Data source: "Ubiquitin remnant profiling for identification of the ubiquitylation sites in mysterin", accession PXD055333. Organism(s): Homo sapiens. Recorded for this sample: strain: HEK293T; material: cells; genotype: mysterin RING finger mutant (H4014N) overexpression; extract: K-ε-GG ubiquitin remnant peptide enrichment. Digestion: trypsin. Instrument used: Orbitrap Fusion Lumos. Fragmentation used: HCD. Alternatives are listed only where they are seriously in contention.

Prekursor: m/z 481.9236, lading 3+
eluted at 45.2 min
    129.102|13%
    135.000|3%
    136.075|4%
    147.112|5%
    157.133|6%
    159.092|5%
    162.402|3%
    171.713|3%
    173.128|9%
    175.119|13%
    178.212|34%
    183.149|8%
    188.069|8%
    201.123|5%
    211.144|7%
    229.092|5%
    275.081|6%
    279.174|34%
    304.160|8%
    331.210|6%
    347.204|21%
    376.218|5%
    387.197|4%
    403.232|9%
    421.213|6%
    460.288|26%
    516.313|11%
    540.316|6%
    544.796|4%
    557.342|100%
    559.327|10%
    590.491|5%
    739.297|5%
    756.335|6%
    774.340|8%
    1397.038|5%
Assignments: y1 (175.119) | y3 (347.204) | y4 (460.288) | y5 (557.342) | y5 2+ (279.174) | b2 (229.092) | b6 (774.340) | y5-NH3 (540.316) | b6-H2O (756.335) | int. LP-CO (183.149) | int. LP (211.144)
Match: NNK[GG]SDTLPLATR
Reliability: high, 99%
Chemical formula: C59H102N20O22
Calculated mass: 1442.7478 Da
Precursor error: +0.8 ppm
Bond coverage: 6 of 11
Residues whose order the peaks leave open: K3-T6, A10-T11